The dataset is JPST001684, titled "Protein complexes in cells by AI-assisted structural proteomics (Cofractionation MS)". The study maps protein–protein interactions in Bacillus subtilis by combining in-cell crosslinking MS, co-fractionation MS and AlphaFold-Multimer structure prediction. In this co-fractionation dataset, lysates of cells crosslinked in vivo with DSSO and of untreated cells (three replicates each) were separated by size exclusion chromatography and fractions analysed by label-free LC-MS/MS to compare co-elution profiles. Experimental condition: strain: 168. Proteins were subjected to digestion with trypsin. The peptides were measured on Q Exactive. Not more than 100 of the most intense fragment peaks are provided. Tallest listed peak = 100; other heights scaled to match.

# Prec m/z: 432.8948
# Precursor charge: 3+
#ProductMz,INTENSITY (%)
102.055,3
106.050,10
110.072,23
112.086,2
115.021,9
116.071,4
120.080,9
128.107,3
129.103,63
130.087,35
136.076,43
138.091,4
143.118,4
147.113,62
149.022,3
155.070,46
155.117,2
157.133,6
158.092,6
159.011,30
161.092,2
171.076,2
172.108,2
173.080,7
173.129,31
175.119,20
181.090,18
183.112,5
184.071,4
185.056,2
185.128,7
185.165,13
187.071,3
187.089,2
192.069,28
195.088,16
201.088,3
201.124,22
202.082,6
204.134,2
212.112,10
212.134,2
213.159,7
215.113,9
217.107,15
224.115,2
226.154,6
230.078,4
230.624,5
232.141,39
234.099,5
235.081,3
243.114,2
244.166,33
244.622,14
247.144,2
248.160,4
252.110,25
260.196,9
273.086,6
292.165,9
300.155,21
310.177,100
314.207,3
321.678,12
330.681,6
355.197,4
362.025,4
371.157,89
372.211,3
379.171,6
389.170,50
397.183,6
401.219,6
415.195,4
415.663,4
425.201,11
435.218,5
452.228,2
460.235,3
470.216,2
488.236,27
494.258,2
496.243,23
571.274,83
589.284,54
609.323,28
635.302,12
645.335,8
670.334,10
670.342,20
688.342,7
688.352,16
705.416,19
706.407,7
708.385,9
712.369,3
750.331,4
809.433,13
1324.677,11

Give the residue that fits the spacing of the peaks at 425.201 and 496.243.
The gap is 71.042, which matches alanine (A), residue mass 71.037.

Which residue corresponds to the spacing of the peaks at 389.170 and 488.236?
A difference of 99.066 is observed; it matches valine (V), residue mass 99.068.

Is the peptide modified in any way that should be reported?
No modification to report.

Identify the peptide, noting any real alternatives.
- HNHVTVIADYK (confidence 99%)

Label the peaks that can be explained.
147.113 is y(1) | 310.177 is y(2) | 425.201 is y(3) | 496.243 is y(4) | 609.323 is y(5) | 708.385 is y(6) | 809.433 is y(7) | 252.110 is b(2) | 389.170 is b(3) | 195.088 is b(3)^2 | 488.236 is b(4) | 244.622 is b(4)^2 | 589.284 is b(5) | 688.352 is b(6) | 401.219 is b(7)^2 | 494.258 is b(9)^2 | 129.103 is y(1)-H2O | 130.087 is y(1)-NH3 | 292.165 is y(2)-H2O | 234.099 is b(2)-H2O | 235.081 is b(2)-NH3 | 371.157 is b(3)-H2O | 571.274 is b(5)-H2O | 670.342 is b(6)-H2O | 224.115 is a(2) | 157.133 is IA-CO internal | 173.129 is VT-CO internal | 183.112 is VT-H2O internal | 185.128 is IA internal | 185.165 is VI-CO internal | 187.071 is AD internal | 201.124 is VT internal | 213.159 is VI internal | 300.155 is IAD internal | 314.207 is TVI internal | 452.228 is NHVT internal | 110.072 is immonium H | 136.076 is immonium Y

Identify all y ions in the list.
y1, y2, y3, y4, y5, y6 and y7.

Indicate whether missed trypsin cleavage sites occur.
No missed sites.